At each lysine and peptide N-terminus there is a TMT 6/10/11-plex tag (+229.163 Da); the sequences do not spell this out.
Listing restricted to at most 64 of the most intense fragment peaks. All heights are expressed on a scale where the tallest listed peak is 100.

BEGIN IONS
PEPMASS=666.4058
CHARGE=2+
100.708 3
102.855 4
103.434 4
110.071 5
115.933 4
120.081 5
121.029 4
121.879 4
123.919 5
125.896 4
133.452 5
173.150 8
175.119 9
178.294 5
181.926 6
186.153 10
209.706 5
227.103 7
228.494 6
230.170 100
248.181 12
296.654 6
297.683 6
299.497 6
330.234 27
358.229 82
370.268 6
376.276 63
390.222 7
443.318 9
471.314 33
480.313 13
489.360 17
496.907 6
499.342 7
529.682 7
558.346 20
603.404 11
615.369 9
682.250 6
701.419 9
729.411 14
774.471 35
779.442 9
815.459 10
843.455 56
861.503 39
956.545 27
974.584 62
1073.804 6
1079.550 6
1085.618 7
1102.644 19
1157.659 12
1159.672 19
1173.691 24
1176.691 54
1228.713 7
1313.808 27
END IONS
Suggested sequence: QLSGNNIK [0.99]
PTMs: only the fixed ones | Formula: C52[13C]8H104N14[15N]2O17 | Monoisotopic mass: 1330.7974 Da | Matched intensity: 62% | Source protein: Myoferlin (MYOF, A0A8C0N0J5) | Measured neutral mass: 1330.797 Da | Order taken from the database: none
Matched peaks: 376.276 = y1, 489.360 = y2, 603.404 = y3, 774.471 = y5, 861.503 = y6, 974.584 = y7, 358.229 = b1, 471.314 = b2, 558.346 = b3, 615.369 = b4, 729.411 = b5, 843.455 = b6, 956.545 = b7, 330.234 = a1, 443.318 = a2, 701.419 = a5, 815.459 = a6, 230.170 = cleaved tag

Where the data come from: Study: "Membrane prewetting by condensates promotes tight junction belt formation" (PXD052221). Sample origin: Canis lupus familiaris. Experimental condition: strain: MDCK-II. Protease: trypsin. The mass spectrometer used for acquisition was Orbitrap Fusion Lumos.